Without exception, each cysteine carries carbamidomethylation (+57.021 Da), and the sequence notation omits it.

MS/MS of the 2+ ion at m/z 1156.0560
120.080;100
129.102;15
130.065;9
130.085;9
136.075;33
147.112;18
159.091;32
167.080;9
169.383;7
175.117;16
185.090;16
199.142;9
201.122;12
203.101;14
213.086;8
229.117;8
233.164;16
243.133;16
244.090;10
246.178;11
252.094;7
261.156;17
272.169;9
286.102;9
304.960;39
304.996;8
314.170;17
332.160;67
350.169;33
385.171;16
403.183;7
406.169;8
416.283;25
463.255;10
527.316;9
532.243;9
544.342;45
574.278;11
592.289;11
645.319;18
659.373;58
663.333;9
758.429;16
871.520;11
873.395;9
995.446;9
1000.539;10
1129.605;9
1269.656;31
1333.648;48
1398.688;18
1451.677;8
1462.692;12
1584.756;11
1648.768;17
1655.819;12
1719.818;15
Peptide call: TTFLEAWEGM[+15.9949]EELVDQGLVK, probability 99%
PTMs: oxidation on M10 | Formula: C103H159N23O35S | Calculated mass: 2310.1090 Da | Error: -5.0 ppm | Explained intensity: 72% | Protein match: Aldose reductase-related protein 2 (Akr1b8, P45377) | Location: 136-155 | Precursor neutral mass: 2310.097 Da
Assigned peaks: 120.08 immonium F, 129.10 y1-H2O, 130.09 y1-NH3, 147.11 y1, 159.09 immonium W, 185.09 b2-H2O, 203.10 b2, 233.16 int FL-CO, 243.13 int LE, 244.09 int DQ, 246.18 y2, 261.16 int FL, 314.17 int LEA, 332.16 b3-H2O, 350.17 b3, 416.28 y4, 463.26 b4, 527.32 y5-NH3, 544.34 y5, 574.28 b5-H2O, 592.29 b5, 645.32 b6-H2O, 659.37 y6, 663.33 b6, 758.43 y7, 871.52 y8, 1129.61 y10, 1269.66 y12-CH4SO, 1333.65 y12, 1462.69 y13, 1648.77 y14, 1655.82 y15-CH4SO, 1719.82 y15

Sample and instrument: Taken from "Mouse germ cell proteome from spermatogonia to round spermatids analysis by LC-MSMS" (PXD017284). Material from Mus musculus was analysed. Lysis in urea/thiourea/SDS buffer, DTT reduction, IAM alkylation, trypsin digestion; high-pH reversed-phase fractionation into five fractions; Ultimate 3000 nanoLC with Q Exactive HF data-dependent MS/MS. Sample details: material: male germ cells; fraction: fraction 2. The enzyme used for digestion was trypsin. The measurements used Q Exactive HF as the mass spectrometer and HCD for fragmentation.